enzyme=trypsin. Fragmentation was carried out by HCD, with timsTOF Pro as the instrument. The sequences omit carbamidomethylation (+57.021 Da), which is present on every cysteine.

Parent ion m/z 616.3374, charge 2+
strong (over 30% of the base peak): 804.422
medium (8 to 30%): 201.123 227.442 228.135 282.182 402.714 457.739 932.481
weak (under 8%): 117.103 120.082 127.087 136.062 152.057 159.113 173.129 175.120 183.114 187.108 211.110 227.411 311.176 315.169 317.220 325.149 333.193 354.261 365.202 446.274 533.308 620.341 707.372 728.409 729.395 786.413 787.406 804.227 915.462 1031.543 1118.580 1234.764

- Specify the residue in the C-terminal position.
  That is arginine (R).

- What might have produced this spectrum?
  1) ISVQPSSSLSAR 0.99

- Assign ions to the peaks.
  159.11 -> internal SV-CO, 173.13 -> a2, 175.12 -> y1, 183.11 -> b2-H2O, 187.11 -> internal SV, 201.12 -> b2, 228.14 -> internal VQ, 282.18 -> b3-H2O, 315.17 -> internal SVQ, 333.19 -> y3, 402.71 -> y8²⁺, 446.27 -> y4, 457.74 -> y9-H2O²⁺, 533.31 -> y5, 620.34 -> y6, 707.37 -> y7, 786.41 -> b8, 787.41 -> y8-NH3, 804.42 -> y8, 915.46 -> y9-NH3, 932.48 -> y9, 1031.54 -> y10, 1118.58 -> y11

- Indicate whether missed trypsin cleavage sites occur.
  No.

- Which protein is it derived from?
  E3 ubiquitin-protein ligase MARCHF7 (MARCHF7, Q9H992), residues 12 to 23.

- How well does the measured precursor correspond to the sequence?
  theoretical_mz=616.3357; error=+2.8 ppm.

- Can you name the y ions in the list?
  y1, y3, y4, y5, y6, y7, y8, y9, y10 and y11.